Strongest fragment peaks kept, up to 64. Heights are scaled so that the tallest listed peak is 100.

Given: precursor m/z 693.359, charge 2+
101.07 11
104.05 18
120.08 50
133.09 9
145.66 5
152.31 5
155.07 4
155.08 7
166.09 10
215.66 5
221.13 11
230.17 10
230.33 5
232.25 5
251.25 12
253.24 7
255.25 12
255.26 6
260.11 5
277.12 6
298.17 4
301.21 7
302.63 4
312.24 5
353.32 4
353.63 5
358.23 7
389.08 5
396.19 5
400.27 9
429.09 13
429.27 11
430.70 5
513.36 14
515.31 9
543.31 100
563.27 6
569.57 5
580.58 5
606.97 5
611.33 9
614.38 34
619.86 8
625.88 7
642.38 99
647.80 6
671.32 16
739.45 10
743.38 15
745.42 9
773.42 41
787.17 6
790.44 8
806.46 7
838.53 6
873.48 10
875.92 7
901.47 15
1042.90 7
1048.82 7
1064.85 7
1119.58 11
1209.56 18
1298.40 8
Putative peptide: (+229.16)-AGANVMQAFTF
Probability: 0.99
PTMs: a TMT 6/10/11-plex tag on the N-terminus
Formula: C60[13C]4H97N14[15N]O17S
Calculated monoisotopic mass: 1384.7012 Da
Explained intensity: 58%
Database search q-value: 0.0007
Measured neutral mass: 1384.703 Da
Cleavage: one end was not made by the enzyme
Identified fragments: 166.09 -> y1+, 301.21 -> b1+, 358.23 -> b2+, 429.27 -> b3+, 543.31 -> b4+, 642.38 -> b5+, 773.42 -> b6+, 901.47 -> b7+, 1119.58 -> b9+, 396.19 -> y3-H2O+, 515.31 -> a4+, 614.38 -> a5+, 745.42 -> a6+, 873.48 -> a7+, 260.11 -> int. MQ, 101.07 -> imm. Q, 104.05 -> imm. M, 120.08 -> imm. F, 230.17 -> tag ion

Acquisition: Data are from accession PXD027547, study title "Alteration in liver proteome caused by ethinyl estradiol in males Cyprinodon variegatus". The specimen is from Cyprinodon variegatus. The sample: run type: fraction series; material: liver; sex: male; TMT mix: 5 ethinyl estradiol 100 ng/L pools and 5 solvent control (DMSO) pools; time: 7 days exposure. The proteins were cleaved with trypsin. Source instrument: LTQ Orbitrap Elite.